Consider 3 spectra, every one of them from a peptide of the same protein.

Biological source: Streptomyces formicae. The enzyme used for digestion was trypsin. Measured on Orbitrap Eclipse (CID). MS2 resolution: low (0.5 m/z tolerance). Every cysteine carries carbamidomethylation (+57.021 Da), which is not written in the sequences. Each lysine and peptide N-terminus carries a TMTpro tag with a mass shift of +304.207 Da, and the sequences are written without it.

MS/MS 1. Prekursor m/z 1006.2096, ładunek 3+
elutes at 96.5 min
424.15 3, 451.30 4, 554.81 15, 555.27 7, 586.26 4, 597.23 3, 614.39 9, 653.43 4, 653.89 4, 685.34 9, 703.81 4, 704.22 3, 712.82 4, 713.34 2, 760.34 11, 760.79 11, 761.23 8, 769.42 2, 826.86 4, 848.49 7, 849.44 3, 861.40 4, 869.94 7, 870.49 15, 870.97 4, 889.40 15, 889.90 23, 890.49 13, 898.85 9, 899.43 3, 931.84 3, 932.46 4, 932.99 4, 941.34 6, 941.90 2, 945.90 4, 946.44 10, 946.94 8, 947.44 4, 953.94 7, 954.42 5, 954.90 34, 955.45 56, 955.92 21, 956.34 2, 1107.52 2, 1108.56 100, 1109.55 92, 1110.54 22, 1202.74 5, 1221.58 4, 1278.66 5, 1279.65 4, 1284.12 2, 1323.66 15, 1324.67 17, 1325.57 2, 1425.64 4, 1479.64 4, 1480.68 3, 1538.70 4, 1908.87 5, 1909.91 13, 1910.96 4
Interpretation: VVDENTFTITLNSGIPYYAYK (0.99)
Peak annotations: 451.30 is y1 | 554.81 is y6++ | 614.39 is y2 | 685.34 is y3 | 703.81 is b10-H2O++ | 712.82 is b10++ | 760.34 is b11-H2O++ | 769.42 is b11++ | 848.49 is y4 | 849.44 is y4 13C | 861.40 is b5 | 869.94 is b13++ | 889.40 is b14-H2O++ | 898.85 is b14++ | 954.42 is y14++ | 955.45 is b15++ | 1108.56 is y6 | 1221.58 is y7 | 1278.66 is y8 | 1279.65 is y8 13C | 1323.66 is b9 | 1479.64 is y10 | 1480.68 is y10 13C | 1908.87 is b15

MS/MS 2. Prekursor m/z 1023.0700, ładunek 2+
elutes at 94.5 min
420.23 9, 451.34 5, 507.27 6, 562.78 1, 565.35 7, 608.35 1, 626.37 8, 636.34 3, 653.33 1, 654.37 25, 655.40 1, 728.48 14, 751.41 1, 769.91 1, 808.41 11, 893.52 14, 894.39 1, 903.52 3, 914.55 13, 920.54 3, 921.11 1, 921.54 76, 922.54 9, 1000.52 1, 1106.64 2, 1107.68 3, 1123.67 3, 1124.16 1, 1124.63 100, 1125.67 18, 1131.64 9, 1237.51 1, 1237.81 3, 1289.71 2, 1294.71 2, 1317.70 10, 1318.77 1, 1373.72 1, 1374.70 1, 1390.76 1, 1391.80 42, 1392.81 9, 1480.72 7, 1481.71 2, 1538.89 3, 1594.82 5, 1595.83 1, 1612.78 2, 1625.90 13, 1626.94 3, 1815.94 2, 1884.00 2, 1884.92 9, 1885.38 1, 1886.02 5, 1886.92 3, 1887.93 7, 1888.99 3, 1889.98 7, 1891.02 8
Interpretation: DSFPGIPLWYNK (0.99)
Peak annotations: 420.23 is b1 | 451.34 is y1 | 507.27 is b2 | 565.35 is y2 | 626.37 is a3 | 636.34 is b3-H2O | 654.37 is b3 | 655.40 is b3 13C | 728.48 is y3 | 751.41 is b4 | 808.41 is b5 | 893.52 is a6 | 903.52 is b6-H2O | 914.55 is y4 | 921.54 is b6 | 922.54 is b6 13C | 1000.52 is b7-H2O | 1107.68 is y6-NH3 | 1124.63 is y6 | 1125.67 is y6 13C | 1131.64 is b8 | 1237.81 is y7 | 1289.71 is a9 | 1294.71 is y8 | 1317.70 is b9 | 1318.77 is b9 13C | 1391.80 is y9 | 1392.81 is y9 13C | 1480.72 is b10 | 1481.71 is b10 13C | 1538.89 is y10 | 1594.82 is b11 | 1595.83 is b11 13C | 1625.90 is y11 | 1626.94 is y11 13C

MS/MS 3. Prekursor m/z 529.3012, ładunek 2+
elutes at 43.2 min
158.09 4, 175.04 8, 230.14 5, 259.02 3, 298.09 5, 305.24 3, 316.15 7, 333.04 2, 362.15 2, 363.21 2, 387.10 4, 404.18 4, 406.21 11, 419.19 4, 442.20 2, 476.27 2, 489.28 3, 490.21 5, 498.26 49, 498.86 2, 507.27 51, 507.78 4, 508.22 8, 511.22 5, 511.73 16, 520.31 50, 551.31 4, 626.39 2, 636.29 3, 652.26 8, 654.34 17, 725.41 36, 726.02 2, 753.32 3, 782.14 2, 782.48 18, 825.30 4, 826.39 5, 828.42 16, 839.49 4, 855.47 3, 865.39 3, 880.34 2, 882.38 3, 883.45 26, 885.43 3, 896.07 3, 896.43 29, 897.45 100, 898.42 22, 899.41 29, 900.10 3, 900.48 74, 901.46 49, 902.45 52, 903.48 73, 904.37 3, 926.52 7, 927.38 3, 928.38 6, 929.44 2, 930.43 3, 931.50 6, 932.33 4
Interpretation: TTFAGTR (0.99)
Peak annotations: 158.09 is y1-NH3 | 175.04 is y1 | 259.02 is y2-NH3 | 316.15 is y3-NH3 | 333.04 is y3 | 387.10 is y4-NH3 | 404.18 is y4 | 406.21 is b1 | 489.28 is b2-H2O | 507.27 is b2 | 520.31 is prec-H2O++ | 551.31 is y5 | 626.39 is a3 | 636.29 is b3-H2O | 652.26 is y6 | 654.34 is b3 | 725.41 is b4 | 782.48 is b5 | 855.47 is a6 | 865.39 is b6-H2O | 883.45 is b6

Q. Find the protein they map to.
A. Dipeptide-binding ABC transporter, periplasmic substrate-binding component (KY5_5211, A0A291QEU3).

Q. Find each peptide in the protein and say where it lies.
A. VVDENTFTITLNSGIPYYAYK (167-187), TTFAGTR (332-338), DSFPGIPLWYNK (500-511).

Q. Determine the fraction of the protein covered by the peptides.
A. 7% coverage, from 40 of 541 residues.